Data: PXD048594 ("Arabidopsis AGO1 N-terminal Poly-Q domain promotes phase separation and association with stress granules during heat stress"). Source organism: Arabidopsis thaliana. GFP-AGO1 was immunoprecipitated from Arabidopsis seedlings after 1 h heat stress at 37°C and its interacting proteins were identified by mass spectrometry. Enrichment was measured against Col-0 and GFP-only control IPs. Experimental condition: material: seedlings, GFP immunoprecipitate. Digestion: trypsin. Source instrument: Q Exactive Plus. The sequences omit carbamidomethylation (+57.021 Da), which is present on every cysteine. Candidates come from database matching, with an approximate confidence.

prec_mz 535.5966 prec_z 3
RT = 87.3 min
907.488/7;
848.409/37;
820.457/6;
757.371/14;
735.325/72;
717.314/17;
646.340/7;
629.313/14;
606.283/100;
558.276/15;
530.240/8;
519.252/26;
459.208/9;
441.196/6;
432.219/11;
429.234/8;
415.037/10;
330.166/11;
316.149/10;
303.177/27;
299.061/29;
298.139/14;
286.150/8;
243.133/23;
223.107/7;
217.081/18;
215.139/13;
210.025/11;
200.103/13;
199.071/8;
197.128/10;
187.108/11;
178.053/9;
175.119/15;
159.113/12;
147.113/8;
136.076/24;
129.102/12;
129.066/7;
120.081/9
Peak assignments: y5 606.283, y6 735.325, y7 848.409, y2 303.177, y4 519.252, int EL 243.133, int SE 217.081, y6-H2O 717.314, b5 558.276, y1 175.119, b3-H2O 298.139, b6 629.313, b7 757.371, int EL-CO 215.139, int AQ 200.103, a2 159.113, y3 432.219, int SEL 330.166, b2 187.108, b3 316.149, int SELE 459.208, int SE-H2O 199.071, y2-NH3 286.150, b4 429.234
Sequences that fit:
1) VSELEAQLESSEQR, almost certain
PTMs: none
Chemical formula: C65H109N19O28
Matched intensity: 75%
Bonds covered: 12 of 13
Observed mass: 1603.768 Da